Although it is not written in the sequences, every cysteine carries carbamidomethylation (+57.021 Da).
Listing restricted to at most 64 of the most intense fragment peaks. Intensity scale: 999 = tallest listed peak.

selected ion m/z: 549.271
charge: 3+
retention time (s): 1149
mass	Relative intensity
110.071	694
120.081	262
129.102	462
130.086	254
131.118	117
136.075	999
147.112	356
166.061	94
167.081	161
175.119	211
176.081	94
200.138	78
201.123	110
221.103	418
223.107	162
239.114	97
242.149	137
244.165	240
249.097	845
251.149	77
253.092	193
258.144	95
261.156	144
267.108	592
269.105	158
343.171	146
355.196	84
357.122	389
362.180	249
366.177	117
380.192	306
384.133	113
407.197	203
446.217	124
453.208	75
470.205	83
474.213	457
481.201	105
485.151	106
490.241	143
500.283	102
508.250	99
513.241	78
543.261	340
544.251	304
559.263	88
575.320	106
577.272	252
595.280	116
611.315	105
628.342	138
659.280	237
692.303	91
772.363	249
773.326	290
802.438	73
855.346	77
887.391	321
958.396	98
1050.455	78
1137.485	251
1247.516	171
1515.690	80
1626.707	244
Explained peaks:
m/z 147.11: y1
m/z 261.16: y2
m/z 575.32: y5
m/z 802.44: y7
m/z 343.17: b3
m/z 474.21: b4
m/z 773.33: b7
m/z 958.40: b9
m/z 129.10: y1-H2O
m/z 130.09: y1-NH3
m/z 446.22: a4
m/z 543.26: precursor-H2O+++
Plausible peptides:
* RDAMPSDANLNSINK (confidence 99%)
Modifications: none
Monoisotopic mass: 1644.7890 Da
Intensity explained: 21%
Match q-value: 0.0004
Source protein: Protein phosphatase 3 catalytic subunit alpha (Ppp3ca, P63328)
Position in protein: 487-501
Organism: Mus musculus
Residues the ladder does not order: R1-A3, P5-D7, N11-I13

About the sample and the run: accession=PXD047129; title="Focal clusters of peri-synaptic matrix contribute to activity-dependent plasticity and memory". Sample source (organism): Mus musculus. Protease for the digest: trypsin. Acquired on Q Exactive HF.